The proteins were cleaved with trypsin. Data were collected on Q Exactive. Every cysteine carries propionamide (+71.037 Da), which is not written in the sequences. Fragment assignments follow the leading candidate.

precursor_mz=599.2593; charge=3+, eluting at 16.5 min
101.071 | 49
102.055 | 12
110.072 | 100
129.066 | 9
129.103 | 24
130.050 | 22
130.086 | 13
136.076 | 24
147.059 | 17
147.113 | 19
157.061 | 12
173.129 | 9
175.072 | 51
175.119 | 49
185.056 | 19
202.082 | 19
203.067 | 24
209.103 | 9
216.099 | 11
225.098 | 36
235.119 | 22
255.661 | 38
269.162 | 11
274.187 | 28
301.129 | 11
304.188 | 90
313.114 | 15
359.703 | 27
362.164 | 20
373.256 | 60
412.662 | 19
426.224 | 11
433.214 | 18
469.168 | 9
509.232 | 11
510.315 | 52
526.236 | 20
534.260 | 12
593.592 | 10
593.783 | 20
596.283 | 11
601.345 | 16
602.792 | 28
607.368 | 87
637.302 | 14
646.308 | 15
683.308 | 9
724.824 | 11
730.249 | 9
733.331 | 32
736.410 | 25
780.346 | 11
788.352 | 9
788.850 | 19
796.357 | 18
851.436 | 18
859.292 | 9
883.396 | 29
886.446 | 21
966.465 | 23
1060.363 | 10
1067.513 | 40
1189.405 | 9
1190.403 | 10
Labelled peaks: 175.119 [y1 +R] | 274.187 [y2 +V] | 373.256 [y3 +V] | 510.315 [y4 +H] | 255.661 [y4^2] | 607.368 [y5 +P] | 304.188 [y5^2] | 736.410 [y6 +E] | 851.436 [y7 +D] | 426.224 [y7^2] | 966.465 [y8 +D] | 1067.513 [y9 +T] | 534.260 [y9^2] | 602.792 [y10^2 +H] | 646.308 [y11^2 +S] | 733.331 [y12^2 +C] | 203.067 [b2 +DS] | 1060.363 [b9] | 1189.405 [b10 +E] | 359.703 [y6-H2O^2] | 593.783 [y10-H2O^2] | 637.302 [y11-H2O^2] | 788.352 [y13-H2O^2] | 788.850 [y13-NH3^2] | 185.056 [b2-H2O] | 313.114 [b3-H2O] | 175.072 [a2] | 216.099 [int SQ] | 225.098 [int SH] | 235.119 [int PH] | 469.168 [int HTDD] | 101.071 [immonium Q] | 102.055 [immonium E] | 110.072 [immonium H] | 1190.403 [b10 isotope]
Putative IDs:
  DSQCSHTDDEPHVVR, 99%
PTMs: only the fixed ones
Calculated mass: 1794.7591 Da
Error: -1.7 ppm
Share of listed intensity explained: 71%
Bonds covered: 13 of 14
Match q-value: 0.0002
Order not fixed by the main ion series: D1-S2